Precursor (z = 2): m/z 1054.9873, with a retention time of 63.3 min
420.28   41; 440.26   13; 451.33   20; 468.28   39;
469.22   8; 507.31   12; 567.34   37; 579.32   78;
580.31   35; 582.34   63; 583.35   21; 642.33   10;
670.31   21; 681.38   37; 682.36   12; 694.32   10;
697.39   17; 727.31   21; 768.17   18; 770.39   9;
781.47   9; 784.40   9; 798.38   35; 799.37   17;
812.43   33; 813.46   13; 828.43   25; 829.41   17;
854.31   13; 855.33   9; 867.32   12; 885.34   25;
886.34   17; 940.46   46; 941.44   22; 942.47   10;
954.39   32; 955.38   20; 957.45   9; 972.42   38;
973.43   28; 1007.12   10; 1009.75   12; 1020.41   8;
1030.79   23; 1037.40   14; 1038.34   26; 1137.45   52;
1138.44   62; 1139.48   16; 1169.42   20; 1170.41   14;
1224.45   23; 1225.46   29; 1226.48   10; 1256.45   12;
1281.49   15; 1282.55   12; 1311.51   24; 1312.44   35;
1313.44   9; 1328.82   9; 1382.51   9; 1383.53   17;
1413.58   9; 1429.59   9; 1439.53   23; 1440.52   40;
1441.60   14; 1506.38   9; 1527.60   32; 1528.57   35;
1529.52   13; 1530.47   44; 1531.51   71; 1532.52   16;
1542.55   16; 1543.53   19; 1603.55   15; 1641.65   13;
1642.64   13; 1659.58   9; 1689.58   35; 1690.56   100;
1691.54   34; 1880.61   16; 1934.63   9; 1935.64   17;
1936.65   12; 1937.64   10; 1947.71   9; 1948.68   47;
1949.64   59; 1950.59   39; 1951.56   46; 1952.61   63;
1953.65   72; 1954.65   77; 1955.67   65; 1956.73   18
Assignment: (+304.21)-DSYGASSPWC(+57.02)DYQLR, 0.99
Elemental formula: C86[13C]7H134N22[15N]2O30S
Precursor error: +0.3 ppm
Share of listed intensity explained: 27%
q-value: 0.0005
Source protein: Glycogen debranching enzyme (AGL, P35573)
Protein positions: 1364-1378
Taxon: Homo sapiens
Observed mass: 2107.960 Da
Residues the ladder does not order: P8-W9, Y12-L14
Labelled peaks: 420.28 -> b_1 | 507.31 -> b_2 | 579.32 -> y_4 | 580.31 -> y_4 isotope | 642.33 -> a_3 | 670.31 -> b_3 | 694.32 -> y_5 | 727.31 -> b_4 | 770.39 -> a_5 | 798.38 -> b_5 | 799.37 -> b_5 isotope | 854.31 -> y_6 | 867.32 -> b_6-H2O | 885.34 -> b_6 | 886.34 -> b_6 isotope | 954.39 -> b_7-H2O | 955.38 -> b_7-H2O isotope | 972.42 -> b_7 | 973.43 -> b_7 isotope | 1137.45 -> y_8 | 1224.45 -> y_9 | 1311.51 -> y_10 | 1382.51 -> y_11 | 1439.53 -> y_12 | 1530.47 -> b_11 | 1689.58 -> y_14 | 1934.63 -> b_14

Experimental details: The sample comes from Homo sapiens. The sample: material: retina (macular punch inferior to fovea); mixed in multiplex: post-mortem interval 12 h and 18 h, 7 donors; fraction: high pH fraction 22% acetonitrile. Protein cleavage by trypsin. Spectra were recorded on Orbitrap Eclipse using CID fragmentation. Fragment masses are of low resolution, good to about 0.5 m/z.